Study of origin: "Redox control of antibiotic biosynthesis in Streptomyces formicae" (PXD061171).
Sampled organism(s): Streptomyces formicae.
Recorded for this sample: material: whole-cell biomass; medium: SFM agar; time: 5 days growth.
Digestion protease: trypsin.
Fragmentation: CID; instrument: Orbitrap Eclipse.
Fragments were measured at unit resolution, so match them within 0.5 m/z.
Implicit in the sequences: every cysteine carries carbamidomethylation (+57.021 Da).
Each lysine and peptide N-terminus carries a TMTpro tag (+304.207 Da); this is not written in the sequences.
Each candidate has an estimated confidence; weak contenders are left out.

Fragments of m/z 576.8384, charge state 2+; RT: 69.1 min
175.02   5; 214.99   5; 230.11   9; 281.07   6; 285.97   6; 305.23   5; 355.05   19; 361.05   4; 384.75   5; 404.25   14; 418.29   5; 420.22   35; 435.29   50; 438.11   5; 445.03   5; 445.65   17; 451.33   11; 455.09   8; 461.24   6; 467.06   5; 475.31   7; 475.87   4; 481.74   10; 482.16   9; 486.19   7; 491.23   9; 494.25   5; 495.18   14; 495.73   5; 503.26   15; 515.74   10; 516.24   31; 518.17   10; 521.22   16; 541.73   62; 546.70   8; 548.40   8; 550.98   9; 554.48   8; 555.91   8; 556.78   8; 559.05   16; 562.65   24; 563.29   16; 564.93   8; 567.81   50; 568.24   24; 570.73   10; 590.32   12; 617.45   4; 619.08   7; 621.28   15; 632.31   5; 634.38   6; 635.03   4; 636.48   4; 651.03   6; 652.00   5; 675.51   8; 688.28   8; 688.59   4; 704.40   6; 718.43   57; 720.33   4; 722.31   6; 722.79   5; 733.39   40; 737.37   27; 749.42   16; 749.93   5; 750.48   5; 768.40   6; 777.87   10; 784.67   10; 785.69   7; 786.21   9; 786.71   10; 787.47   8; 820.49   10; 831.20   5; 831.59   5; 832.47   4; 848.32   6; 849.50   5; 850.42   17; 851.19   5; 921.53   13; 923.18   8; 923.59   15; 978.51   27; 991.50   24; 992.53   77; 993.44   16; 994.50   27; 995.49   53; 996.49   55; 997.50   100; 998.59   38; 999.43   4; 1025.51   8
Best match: DVAFLAGR
ID confidence: 99%
Mods: only the fixed ones | Molecular formula: C46[13C]7H86N12[15N]2O14 | Monoisotopic mass: 1151.6623 Da | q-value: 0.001
Peak labels:
- 175.02: y1
- 563.29: y5
- 634.38: y6
- 733.39: y7
- 420.22: b1
- 590.32: b3
- 737.37: b4
- 850.42: b5
- 921.53: b6
- 978.51: b7
- 491.23: a2
- 567.81: precursor-H2O^2+